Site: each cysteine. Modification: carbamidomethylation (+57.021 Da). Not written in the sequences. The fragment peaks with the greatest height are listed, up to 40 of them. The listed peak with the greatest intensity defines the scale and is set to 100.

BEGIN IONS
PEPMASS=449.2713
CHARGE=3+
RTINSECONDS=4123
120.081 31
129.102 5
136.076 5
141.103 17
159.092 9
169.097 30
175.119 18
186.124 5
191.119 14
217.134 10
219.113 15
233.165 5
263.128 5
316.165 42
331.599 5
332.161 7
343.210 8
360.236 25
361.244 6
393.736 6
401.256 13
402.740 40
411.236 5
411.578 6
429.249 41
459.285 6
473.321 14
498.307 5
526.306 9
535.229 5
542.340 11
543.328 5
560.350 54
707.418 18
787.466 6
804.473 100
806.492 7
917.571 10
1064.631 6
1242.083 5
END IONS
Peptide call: IPAFLPFSIGKR [99%]
Formula: C66H104N16O14
Precursor mass error: +0.2 ppm
Bonds covered: 9 of 11
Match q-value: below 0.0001
From protein: Cytochrome P450 (Cyp2a22, B2RXZ2)
Neutral mass: 1344.792 Da
Residues the ladder does not order: P2-A3, G10-K11
What each peak is: 175.119 = y1, 360.236 = y3, 473.321 = y4, 560.350 = y5, 707.418 = y6, 804.473 = y7, 402.740 = y7++, 917.571 = y8, 459.285 = y8++, 1064.631 = y9, 411.578 = y11+++, 429.249 = b4, 542.340 = b5, 343.210 = y3-NH3, 543.328 = y5-NH3, 393.736 = y7-H2O++, 411.236 = b4-H2O, 401.256 = a4, 141.103 = PA-CO internal, 169.097 = PA internal, 186.124 = GK internal, 191.119 = AF-CO internal, 219.113 = AF internal, 316.165 = PAF internal, 332.161 = PFS internal, 526.306 = PAFLP internal, 120.081 = Imm-F

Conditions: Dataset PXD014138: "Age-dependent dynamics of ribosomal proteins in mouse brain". Material from Mus musculus was analysed. Conditions of this sample: strain: CD-1 IGS. The digest was prepared with trypsin. Instrument of acquisition: Orbitrap Fusion.